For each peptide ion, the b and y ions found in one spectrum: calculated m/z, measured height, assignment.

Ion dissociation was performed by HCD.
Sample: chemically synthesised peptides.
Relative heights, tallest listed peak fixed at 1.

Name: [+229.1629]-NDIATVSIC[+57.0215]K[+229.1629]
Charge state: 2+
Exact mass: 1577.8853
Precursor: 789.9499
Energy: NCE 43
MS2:
(344.213,0.16) (b1),
(376.276,0.16) (y1),
(459.240,1.00) (b2),
(536.306,0.24) (y2),
(572.324,0.24) (b3),
(643.361,0.21) (b4),
(649.390,0.07) (y3),
(736.422,0.16) (y4),
(744.409,0.16) (b5),
(835.491,0.05) (y5),
(843.477,0.06) (b6),
(930.509,0.07) (b7),
(936.539,0.04) (y6),
(1007.576,0.05) (y7),
(1120.660,0.02) (y8)

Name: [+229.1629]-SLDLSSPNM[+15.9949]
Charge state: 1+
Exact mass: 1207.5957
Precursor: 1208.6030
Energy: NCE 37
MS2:
(280.096,0.03) (y2),
(317.202,0.15) (b1),
(377.149,0.05) (y3),
(430.286,0.10) (b2),
(464.181,0.01) (y4),
(545.313,1.00) (b3),
(658.397,0.27) (b4),
(745.429,0.31) (b5),
(832.461,0.15) (b6),
(1043.557,0.03) (b8)

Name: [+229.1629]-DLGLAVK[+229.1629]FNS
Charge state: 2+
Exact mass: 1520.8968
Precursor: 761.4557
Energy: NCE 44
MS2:
(345.197,1.00) (b1),
(458.281,0.25) (b2),
(515.303,0.58) (b3),
(578.379,0.09) (b7²⁺),
(628.387,0.57) (b4),
(651.913,0.01) (b8²⁺),
(699.424,0.59) (b5),
(708.934,0.02) (b9²⁺),
(724.419,0.15) (y4),
(798.492,0.18) (b6),
(823.488,0.05) (y5),
(894.525,0.04) (y6),
(1007.609,0.02) (y7),
(1064.630,0.02) (y8),
(1177.714,0.02) (y9)

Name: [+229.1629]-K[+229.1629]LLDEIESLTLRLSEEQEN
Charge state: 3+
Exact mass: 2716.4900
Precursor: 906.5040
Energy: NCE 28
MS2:
(133.061,0.17) (y1),
(262.103,0.12) (y2),
(294.218,0.06) (b1²⁺),
(350.760,0.07) (b2²⁺),
(390.162,0.12) (y3),
(407.302,0.18) (b3²⁺),
(464.815,1.00) (b4²⁺),
(519.205,0.05) (y4),
(529.337,0.46) (b5²⁺),
(585.879,0.50) (b6²⁺),
(587.428,0.02) (b1),
(648.247,0.04) (y5),
(650.400,0.60) (b7²⁺),
(693.916,0.32) (b8²⁺),
(735.279,0.04) (y6),
(750.458,0.22) (b9²⁺),
(800.982,0.22) (b10²⁺),
(848.363,0.04) (y7),
(857.524,0.11) (b11²⁺),
(928.623,0.05) (b4),
(935.574,0.22) (b12²⁺),
(992.116,0.12) (b13²⁺),
(1004.464,0.07) (y8),
(1035.632,0.13) (b14²⁺),
(1057.666,0.02) (b5),
(1100.154,0.22) (b15²⁺),
(1117.548,0.06) (y9),
(1164.675,0.29) (b16²⁺),
(1218.596,0.12) (y10),
(1228.704,0.26) (b17²⁺),
(1293.226,0.05) (b18²⁺),
(1299.792,0.02) (b7),
(1331.680,0.05) (y11),
(1418.712,0.06) (y12),
(1547.755,0.04) (y13)

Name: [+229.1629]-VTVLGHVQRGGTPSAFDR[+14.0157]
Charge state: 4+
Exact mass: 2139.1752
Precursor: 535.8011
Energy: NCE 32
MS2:
(189.135,0.28) (y1),
(329.239,0.04) (b1),
(353.680,0.36) (y6²⁺),
(407.254,0.06) (b9³⁺),
(418.763,0.36) (b6²⁺),
(430.286,0.25) (b2),
(451.230,0.09) (y3),
(468.297,0.06) (b7²⁺),
(478.951,0.23) (b12³⁺),
(481.248,0.48) (y13³⁺),
(500.255,0.21) (y14³⁺),
(522.267,0.10) (y4),
(529.355,0.67) (b3),
(537.950,0.09) (y15³⁺),
(540.312,0.12) (b14³⁺),
(563.991,0.08) (b15³⁺),
(603.305,0.48) (y11²⁺),
(604.655,0.07) (y17³⁺),
(609.299,0.22) (y5),
(642.439,0.15) (b4),
(651.357,0.12) (b17³⁺),
(652.839,1.00) (y12²⁺),
(667.399,0.07) (b11²⁺),
(699.460,0.63) (b5),
(706.352,0.23) (y6),
(717.923,0.33) (b12²⁺),
(721.368,0.20) (y13²⁺),
(749.879,0.53) (y14²⁺),
(806.421,0.10) (y15²⁺),
(807.400,0.05) (y7),
(845.484,0.06) (b15²⁺)

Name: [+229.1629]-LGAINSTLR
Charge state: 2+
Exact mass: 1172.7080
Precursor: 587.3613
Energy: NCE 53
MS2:
(175.119,0.83) (y1),
(288.203,0.15) (y2),
(343.254,0.25) (b1),
(389.251,0.03) (y3),
(400.276,0.58) (b2),
(471.313,1.00) (b3),
(476.283,0.03) (y4),
(584.397,0.21) (b4),
(590.326,0.01) (y5),
(698.440,0.12) (b5),
(785.472,0.02) (b6),
(831.468,0.03) (y8)

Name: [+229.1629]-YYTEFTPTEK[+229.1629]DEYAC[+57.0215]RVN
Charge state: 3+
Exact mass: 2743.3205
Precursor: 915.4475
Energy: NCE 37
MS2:
(133.061,0.05) (y1),
(232.129,0.04) (y2),
(388.230,0.11) (y3),
(393.234,1.00) (b1),
(548.261,0.09) (y4),
(556.297,0.53) (b2),
(619.298,0.15) (y5),
(657.345,0.29) (b3),
(692.348,0.26) (y9²⁺),
(756.869,0.09) (y10²⁺),
(782.361,0.34) (y6),
(786.387,0.93) (b4),
(855.920,0.49) (y12²⁺),
(859.956,0.07) (b10²⁺),
(906.443,0.22) (y13²⁺),
(911.404,0.73) (y7),
(917.469,0.41) (b11²⁺),
(933.456,0.46) (b5),
(979.978,0.16) (y14²⁺),
(981.990,0.21) (b12²⁺),
(1026.431,0.10) (y8),
(1034.503,0.43) (b6),
(1044.499,0.07) (y15²⁺),
(1063.522,0.10) (b13²⁺),
(1095.023,0.11) (y16²⁺),
(1099.041,0.10) (b14²⁺),
(1176.554,0.10) (y17²⁺),
(1179.056,0.05) (b15²⁺)

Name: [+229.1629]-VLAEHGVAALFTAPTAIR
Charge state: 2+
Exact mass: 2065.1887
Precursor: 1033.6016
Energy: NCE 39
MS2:
(175.119,0.32) (y1),
(288.203,0.04) (y2),
(329.239,1.00) (b1),
(359.240,0.05) (y3),
(442.323,0.79) (b2),
(460.288,0.03) (y4),
(513.360,0.63) (b3),
(530.811,0.02) (y10²⁺),
(539.316,0.35) (b9²⁺),
(557.341,0.23) (y5),
(595.858,0.14) (b10²⁺),
(628.378,0.14) (y6),
(642.402,0.85) (b4),
(669.393,0.04) (b11²⁺),
(712.904,0.04) (y14²⁺),
(729.425,0.12) (y7),
(777.425,0.02) (y15²⁺),
(779.461,0.25) (b5),
(836.483,0.30) (b6),
(869.486,0.04) (y17²⁺),
(876.494,0.18) (y8),
(935.551,0.20) (b7),
(989.578,0.12) (y9),
(1006.588,0.14) (b8),
(1060.615,0.17) (y10),
(1077.625,0.13) (b9),
(1131.652,0.32) (y11),
(1190.709,0.07) (b10),
(1230.720,0.14) (y12),
(1287.742,0.55) (y13),
(1337.778,0.05) (b11),
(1424.801,0.36) (y14),
(1438.826,0.02) (b12),
(1509.863,0.03) (b13),
(1553.844,0.12) (y15),
(1624.881,0.12) (y16),
(1737.965,0.09) (y17)

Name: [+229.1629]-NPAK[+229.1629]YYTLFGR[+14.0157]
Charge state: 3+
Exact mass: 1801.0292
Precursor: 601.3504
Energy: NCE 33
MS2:
(189.135,0.34) (y1),
(246.156,0.04) (y2),
(344.213,1.00) (b1),
(393.224,0.08) (y3),
(435.284,0.26) (b4²⁺),
(441.266,0.03) (b2),
(506.309,0.07) (y4),
(512.303,0.04) (b3),
(516.816,0.23) (b5²⁺),
(598.347,0.24) (b6²⁺),
(607.356,0.13) (y5),
(645.874,0.09) (y8²⁺),
(648.871,0.26) (b7²⁺),
(681.393,0.03) (y9²⁺),
(705.413,0.29) (b8²⁺),
(729.919,0.95) (y10²⁺),
(770.420,0.08) (y6),
(778.948,0.13) (b9²⁺),
(807.458,0.19) (b10²⁺),
(933.483,0.09) (y7)

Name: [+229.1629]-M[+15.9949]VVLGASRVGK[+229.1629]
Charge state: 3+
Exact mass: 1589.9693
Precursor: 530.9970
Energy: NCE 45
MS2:
(344.737,0.10) (y4²⁺),
(376.276,0.22) (y1),
(377.206,0.11) (b1),
(388.253,0.04) (y5²⁺),
(423.772,0.05) (y6²⁺),
(433.297,1.00) (y2),
(452.282,0.11) (y7²⁺),
(476.274,0.13) (b2),
(508.824,0.11) (y8²⁺),
(532.366,0.65) (y3),
(558.359,0.18) (y9²⁺),
(575.342,0.12) (b3),
(607.893,0.30) (y10²⁺),
(688.427,0.03) (b4),
(745.448,0.07) (b5),
(775.499,0.03) (y5),
(816.485,0.01) (b6),
(846.536,0.03) (y6),
(903.557,0.20) (y7),
(1016.641,0.20) (y8),
(1115.710,0.12) (y9)

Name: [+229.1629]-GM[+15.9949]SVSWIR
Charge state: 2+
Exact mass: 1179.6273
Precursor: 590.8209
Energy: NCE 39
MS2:
(175.119,1.00) (y1),
(287.192,0.13) (b1),
(288.203,0.07) (y2),
(434.227,0.03) (b2),
(474.282,0.06) (y3),
(521.259,0.05) (b3),
(561.314,0.06) (y4),
(620.328,0.08) (b4),
(660.383,0.36) (y5),
(707.360,0.15) (b5),
(747.415,0.24) (y6),
(893.439,0.05) (b6),
(894.450,0.04) (y7),
(1006.523,0.02) (b7)

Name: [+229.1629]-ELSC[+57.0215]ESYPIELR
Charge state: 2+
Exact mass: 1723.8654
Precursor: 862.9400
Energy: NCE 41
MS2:
(175.119,0.97) (y1),
(288.203,0.81) (y2),
(359.213,1.00) (b1),
(417.246,0.07) (y3),
(472.297,0.40) (b2),
(559.329,0.30) (b3),
(627.382,0.31) (y5),
(719.360,0.27) (b4),
(790.446,0.14) (y6),
(848.402,0.46) (b5),
(877.478,0.27) (y7),
(935.434,0.62) (b6),
(1006.520,0.08) (y8),
(1098.497,0.24) (b7),
(1166.551,0.10) (y9),
(1253.583,0.14) (y10),
(1366.667,0.17) (y11)